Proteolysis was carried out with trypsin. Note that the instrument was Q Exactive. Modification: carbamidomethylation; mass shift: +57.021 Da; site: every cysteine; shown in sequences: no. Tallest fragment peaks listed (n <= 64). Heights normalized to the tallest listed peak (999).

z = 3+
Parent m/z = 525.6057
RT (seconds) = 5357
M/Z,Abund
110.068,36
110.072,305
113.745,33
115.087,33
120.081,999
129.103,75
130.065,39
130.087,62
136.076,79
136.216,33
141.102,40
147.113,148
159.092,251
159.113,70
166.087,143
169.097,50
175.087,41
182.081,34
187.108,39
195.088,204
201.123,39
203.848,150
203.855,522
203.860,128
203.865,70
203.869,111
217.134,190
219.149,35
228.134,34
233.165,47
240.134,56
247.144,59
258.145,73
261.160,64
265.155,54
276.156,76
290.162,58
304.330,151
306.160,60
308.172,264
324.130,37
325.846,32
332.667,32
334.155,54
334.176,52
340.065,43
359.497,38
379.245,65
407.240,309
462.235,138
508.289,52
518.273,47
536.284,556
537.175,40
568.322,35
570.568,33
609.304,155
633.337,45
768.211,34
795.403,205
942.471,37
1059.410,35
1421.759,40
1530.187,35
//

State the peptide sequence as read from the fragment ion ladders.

Precursor neutral mass is 1573.795 Da (m/z 525.6057, charge state 3+).

y ladder, read from the C-terminal end, beginning with water plus a proton (19.018):
y1 147.113: +128.095 = K
y2 276.156: +129.043 = E
y3 462.235: +186.079 = W
y4 609.304: +147.069 = F
y? 795.403: +186.099 = maybe W, or S + V; order not shown
y? 942.471: +147.068 = F
Spacing between the final y ion and MH+: 632.33 = an open gap

With a proton (1.007) as the starting point, the b ladder from the N-terminus reads:
b2 195.088: +194.081 = maybe G + H; order not shown
b3 308.172: +113.084 = L/I
b4 407.240: +99.068 = V
b5 536.284: +129.044 = E
b6 633.337: +97.053 = P

Together the steps give {194.081}LVEPF{186.099}FWEK, with each open stretch written as its mass. Each L may be isoleucine.

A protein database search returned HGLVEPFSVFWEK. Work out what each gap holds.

HG weighs 194.080, for the gap of 194.081.
SV weighs 186.100, for the gap of 186.099.
Its calculated mass is 1573.793 Da, and the precursor gives 1573.795.

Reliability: 99%
Fragment matches: 110.072 = imm. H, 120.081 = imm. F, 129.103 = y1-H2O+, 130.087 = y1-NH3+, 147.113 = y1+, 159.092 = imm. W, 159.113 = internal SV-CO, 169.097 = internal SV-H2O, 187.108 = internal SV, 195.088 = b2+, 219.149 = internal VF-CO, 247.144 = internal VF, 258.145 = y2-H2O+, 276.156 = y2+, 290.162 = b3-H2O+, 306.160 = internal FW-CO, 308.172 = b3+, 334.155 = internal FW, 334.176 = internal FSV, 379.245 = a4+, 407.240 = b4+, 462.235 = y3+, 508.289 = a5+, 518.273 = b5-H2O+, 536.284 = b5+, 609.304 = y4+, 633.337 = b6+, 795.403 = y6+, 942.471 = y7+